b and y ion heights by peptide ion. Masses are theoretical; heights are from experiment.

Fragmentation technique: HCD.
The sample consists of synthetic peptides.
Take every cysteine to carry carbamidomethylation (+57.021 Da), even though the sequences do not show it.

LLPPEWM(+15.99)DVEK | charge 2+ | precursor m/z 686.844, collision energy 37
147.1128: 0.84 "y1"; 227.1754: 0.31 "b2"; 276.1554: 0.35 "y2"; 375.2238: 0.42 "y3"; 490.2508: 0.20 "y4"
525.2341: 0.95 "y8(2+)"; 573.7604: 1.00 "y9(2+)"; 637.2861: 0.14 "y5"; 823.3655: 0.41 "y6"; 952.4081: 0.27 "y7"
1049.4608: 0.59 "y8"; 1146.5135: 0.18 "y9"; 1259.5977: 0.27 "y10"

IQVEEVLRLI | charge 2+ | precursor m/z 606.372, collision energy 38
132.1019: 0.01 "y1"; 242.1499: 0.77 "b2"; 245.1860: 0.03 "y2"; 341.2183: 0.07 "b3"; 401.2871: 0.13 "y3"
484.2822: 0.02 "b8(2+)"; 514.3712: 0.18 "y4"; 540.8242: 0.15 "b9(2+)"; 613.4396: 0.21 "y5"; 742.4822: 0.31 "y6"
871.5247: 0.55 "y7"; 967.5571: 0.02 "b8"; 970.5931: 1.00 "y8"; 1080.6411: 0.02 "b9"; 1098.6517: 0.07 "y9"

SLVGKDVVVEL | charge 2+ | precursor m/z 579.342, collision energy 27
132.1019: 0.31 "y1"; 201.1234: 0.48 "b2"; 261.1445: 0.29 "y2"; 300.1918: 0.10 "b3"; 350.2054: 0.02 "b7(2+)"
360.2129: 0.11 "y3"; 399.7396: 0.08 "b8(2+)"; 449.2738: 0.07 "b9(2+)"; 459.2813: 0.02 "y4"; 479.2844: 0.02 "y9(2+)"
485.3082: 0.03 "b5"; 513.7951: 0.03 "b10(2+)"; 600.3351: 0.04 "b6"; 699.4036: 0.29 "b7"; 798.4720: 1.00 "b8"
801.4716: 0.02 "y7"; 858.4931: 0.18 "y8"; 897.5404: 0.88 "b9"; 957.5615: 0.35 "y9"; 1026.5830: 0.33 "b10"

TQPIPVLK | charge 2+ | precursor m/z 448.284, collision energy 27
147.1128: 0.01 "y1"; 230.1135: 0.42 "b2"; 260.1969: 0.03 "y2"; 333.7311: 0.06 "y6(2+)"; 456.3181: 0.42 "y4"
569.4021: 0.02 "y5"; 666.4549: 1.00 "y6"

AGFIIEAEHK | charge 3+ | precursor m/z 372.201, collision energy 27
129.0659: 0.23 "b2"; 142.5895: 0.01 "y2(2+)"; 147.1128: 0.06 "y1"; 242.6293: 0.05 "y4(2+)"; 276.1343: 0.30 "b3"
284.1717: 0.42 "y2"; 307.1506: 0.02 "y5(2+)"; 363.6927: 0.21 "y6(2+)"; 389.2183: 0.11 "b4"; 413.2143: 0.08 "y3"
420.2347: 0.20 "y7(2+)"; 484.2514: 0.43 "y4"; 493.7689: 0.05 "y8(2+)"; 502.3024: 0.01 "b5"; 522.2797: 0.10 "y9(2+)"
613.2940: 0.85 "y5"; 726.3781: 1.00 "y6"; 839.4622: 0.21 "y7"